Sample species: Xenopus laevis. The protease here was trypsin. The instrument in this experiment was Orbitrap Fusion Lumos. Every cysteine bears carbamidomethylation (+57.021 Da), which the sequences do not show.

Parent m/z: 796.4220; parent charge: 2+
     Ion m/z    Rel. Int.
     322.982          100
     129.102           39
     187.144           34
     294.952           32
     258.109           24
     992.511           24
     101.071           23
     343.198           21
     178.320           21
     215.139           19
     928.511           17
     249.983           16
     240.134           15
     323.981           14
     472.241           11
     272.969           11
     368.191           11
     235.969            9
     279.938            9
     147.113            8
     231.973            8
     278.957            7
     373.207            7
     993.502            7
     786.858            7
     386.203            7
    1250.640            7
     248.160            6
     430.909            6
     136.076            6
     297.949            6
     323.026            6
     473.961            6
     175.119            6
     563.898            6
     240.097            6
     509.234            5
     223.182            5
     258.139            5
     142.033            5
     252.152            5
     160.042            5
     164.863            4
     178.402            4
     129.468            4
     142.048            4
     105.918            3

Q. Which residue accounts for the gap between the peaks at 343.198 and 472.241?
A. The gap is 129.043, which matches glutamate (E), residue mass 129.043.

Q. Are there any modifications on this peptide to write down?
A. Yes, oxidation on M12.

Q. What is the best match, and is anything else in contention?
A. TLQEKPSSVLNM(ox)TK [0.99]

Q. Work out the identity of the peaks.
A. 101.07 [Imm-Q] | 129.10 [y1-H2O] | 147.11 [y1] | 187.14 [a2] | 215.14 [b2] | 248.16 [y2] | 343.20 [b3] | 368.19 [int(QEK-H2O)] | 386.20 [int(QEK)] | 472.24 [b4] | 509.23 [y4] | 928.51 [y9-CH4SO] | 992.51 [y9]